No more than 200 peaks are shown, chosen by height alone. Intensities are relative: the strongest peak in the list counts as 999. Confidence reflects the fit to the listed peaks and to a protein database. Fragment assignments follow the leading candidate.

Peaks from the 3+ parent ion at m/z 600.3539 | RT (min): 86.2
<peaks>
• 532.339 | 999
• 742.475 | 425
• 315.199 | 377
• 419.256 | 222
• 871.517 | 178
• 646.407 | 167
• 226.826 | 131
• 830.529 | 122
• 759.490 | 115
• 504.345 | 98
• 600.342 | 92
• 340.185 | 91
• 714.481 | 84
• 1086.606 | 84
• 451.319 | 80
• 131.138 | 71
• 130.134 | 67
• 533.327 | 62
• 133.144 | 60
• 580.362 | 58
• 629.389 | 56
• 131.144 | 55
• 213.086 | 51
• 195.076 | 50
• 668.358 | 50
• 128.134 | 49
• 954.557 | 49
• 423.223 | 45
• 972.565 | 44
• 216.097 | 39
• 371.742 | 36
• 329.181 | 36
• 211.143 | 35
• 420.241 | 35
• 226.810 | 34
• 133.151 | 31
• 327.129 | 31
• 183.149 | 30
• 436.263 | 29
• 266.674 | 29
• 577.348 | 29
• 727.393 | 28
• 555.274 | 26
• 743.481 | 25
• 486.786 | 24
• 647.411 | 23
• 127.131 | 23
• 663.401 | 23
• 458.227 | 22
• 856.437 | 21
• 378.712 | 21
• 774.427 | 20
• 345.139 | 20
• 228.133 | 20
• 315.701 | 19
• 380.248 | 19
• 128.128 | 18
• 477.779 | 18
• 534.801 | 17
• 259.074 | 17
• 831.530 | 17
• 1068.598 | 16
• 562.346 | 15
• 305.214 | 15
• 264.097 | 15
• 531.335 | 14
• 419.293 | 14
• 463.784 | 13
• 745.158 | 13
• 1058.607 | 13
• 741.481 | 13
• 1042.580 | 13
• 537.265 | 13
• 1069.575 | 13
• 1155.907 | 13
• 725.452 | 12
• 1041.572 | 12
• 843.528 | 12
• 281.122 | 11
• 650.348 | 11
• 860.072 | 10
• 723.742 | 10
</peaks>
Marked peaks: {"127.131": "reporter", "128.128": "reporter", "128.134": "reporter", "130.134": "reporter", "131.138": "reporter", "131.144": "reporter", "133.144": "reporter", "133.151": "reporter", "305.214": "intact tag", "420.241": "b1", "451.319": "y1", "533.327": "b2", "562.346": "y2-H2O", "580.362": "y2", "646.407": "b3", "647.411": "b3 iso1", "663.401": "y3-CH4SO", "727.393": "y3", "741.481": "b4-H2O", "759.490": "b4", "830.529": "b5", "831.530": "b5 iso1", "856.437": "y4"}
Plausible peptides:
* [TMTpro]-DILLAIEM[Oxidation]EK[TMTpro] 99%
Mods: a TMTpro tag on the N-terminus, oxidation on M8 and a TMTpro tag on K10 | Molecular formula: C68[13C]14H141N13[15N]4O24S | Calculated monoisotopic mass: 1798.0407 Da | Precursor error: -0.5 ppm | Cleavages seen: 9 of 9

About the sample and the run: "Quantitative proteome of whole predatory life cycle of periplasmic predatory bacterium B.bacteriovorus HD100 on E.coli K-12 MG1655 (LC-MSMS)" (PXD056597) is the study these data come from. Taxonomy: Bdellovibrio bacteriovorus HD100. Recorded for this sample: strain: HD100 and K-12 MG1655; material: cell pellet; genotype: wild type; medium: Ca/HEPES buffer. Proteolysis was carried out with trypsin. Instrument used: Orbitrap Fusion Lumos.